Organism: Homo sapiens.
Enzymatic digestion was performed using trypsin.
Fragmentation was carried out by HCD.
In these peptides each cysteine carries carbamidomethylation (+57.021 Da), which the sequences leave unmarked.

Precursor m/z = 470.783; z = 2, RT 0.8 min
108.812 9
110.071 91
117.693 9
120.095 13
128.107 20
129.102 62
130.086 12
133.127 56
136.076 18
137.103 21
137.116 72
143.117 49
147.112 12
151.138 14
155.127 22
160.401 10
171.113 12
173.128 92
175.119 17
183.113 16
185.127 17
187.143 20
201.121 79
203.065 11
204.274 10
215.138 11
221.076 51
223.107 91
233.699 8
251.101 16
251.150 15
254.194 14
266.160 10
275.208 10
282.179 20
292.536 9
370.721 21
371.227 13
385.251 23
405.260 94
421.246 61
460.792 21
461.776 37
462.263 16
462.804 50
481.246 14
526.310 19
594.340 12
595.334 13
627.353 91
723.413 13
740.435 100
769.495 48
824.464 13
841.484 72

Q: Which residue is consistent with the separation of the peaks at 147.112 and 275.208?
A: The spacing of 128.096 matches lysine (K), whose residue mass is 128.095.

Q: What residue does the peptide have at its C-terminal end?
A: K = lysine.

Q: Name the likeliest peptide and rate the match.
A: VTLTNHKK, 0.99

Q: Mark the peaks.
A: 147.112 [y1], 275.208 [y2], 526.310 [y4], 627.353 [y5], 740.435 [y6], 370.721 [y6++], 841.484 [y7], 421.246 [y7++], 201.121 [b2], 129.102 [y1-H2O], 130.086 [y1-NH3], 723.413 [y6-NH3], 824.464 [y7-NH3], 183.113 [b2-H2O], 173.128 [a2], 461.776 [precursor-H2O++], 462.263 [precursor-NH3++], 187.143 [TL-CO internal], 215.138 [TL internal], 266.160 [HK internal], 481.246 [TNHK internal], 110.071 [imm. H]

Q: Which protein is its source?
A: Pleiotropic regulator 1 (PLRG1, O43660), residues 366 to 373.